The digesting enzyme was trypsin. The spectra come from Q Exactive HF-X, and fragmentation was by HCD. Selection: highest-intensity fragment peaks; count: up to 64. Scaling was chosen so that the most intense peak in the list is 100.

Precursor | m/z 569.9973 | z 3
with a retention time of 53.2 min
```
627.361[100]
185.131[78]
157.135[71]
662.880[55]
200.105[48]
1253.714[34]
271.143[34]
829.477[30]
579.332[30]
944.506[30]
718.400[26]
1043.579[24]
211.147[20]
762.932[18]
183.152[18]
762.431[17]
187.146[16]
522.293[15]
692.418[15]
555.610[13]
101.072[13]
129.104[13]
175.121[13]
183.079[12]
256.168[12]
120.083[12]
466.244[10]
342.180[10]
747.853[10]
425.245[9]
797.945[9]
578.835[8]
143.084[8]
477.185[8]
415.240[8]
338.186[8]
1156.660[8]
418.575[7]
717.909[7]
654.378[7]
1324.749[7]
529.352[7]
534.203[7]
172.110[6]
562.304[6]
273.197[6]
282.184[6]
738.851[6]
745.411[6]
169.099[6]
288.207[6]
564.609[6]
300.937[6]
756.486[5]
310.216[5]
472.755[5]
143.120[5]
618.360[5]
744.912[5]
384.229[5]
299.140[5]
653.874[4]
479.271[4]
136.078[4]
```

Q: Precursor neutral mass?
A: The neutral mass is 1706.970 Da, from (m/z − 1.00728) × 3.

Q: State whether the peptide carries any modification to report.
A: No.

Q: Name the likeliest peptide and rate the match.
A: LAAQAPIVDHILQYR
Confidence: 0.99

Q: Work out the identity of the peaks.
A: 101.072 is Q immonium | 136.078 is Y immonium | 143.084 is int(AA) | 157.135 is a2 | 169.099 is int(AP) | 172.110 is int(AQ-CO) | 175.121 is y1 | 183.152 is int(PI-CO) | 185.131 is b2 | 200.105 is int(AQ) | 211.147 is int(PI) | 256.168 is b3 | 271.143 is int(AAQ) | 282.184 is int(API) | 310.216 is int(PIV) | 338.186 is y2 | 342.180 is int(AAQA) | 384.229 is b4 | 415.240 is y6^2 | 425.245 is int(PIVD) | 466.244 is y3 | 472.755 is y7^2 | 522.293 is y8^2 | 562.304 is y4-NH3 | 578.835 is y9^2 | 579.332 is y4 | 618.360 is y10-H2O^2 | 627.361 is y10^2 | 653.874 is y11-H2O^2 | 654.378 is y11-H2O^2 13C | 662.880 is y11^2 | 692.418 is y5 | 717.909 is y12-H2O^2 | 718.400 is y12-NH3^2 | 762.431 is y13^2 | 762.932 is y13^2 13C | 797.945 is y14^2 | 829.477 is y6 | 944.506 is y7 | 1043.579 is y8 | 1156.660 is y9 | 1253.714 is y10 | 1324.749 is y11

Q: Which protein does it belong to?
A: DNA polymerase I (polA, A0AB35FX16, Leuconostoc gelidum), residues 580 to 594; number of other genes with the same peptide: 1.

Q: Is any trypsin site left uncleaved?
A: It has none.

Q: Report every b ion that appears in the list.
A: b2, b3 and b4.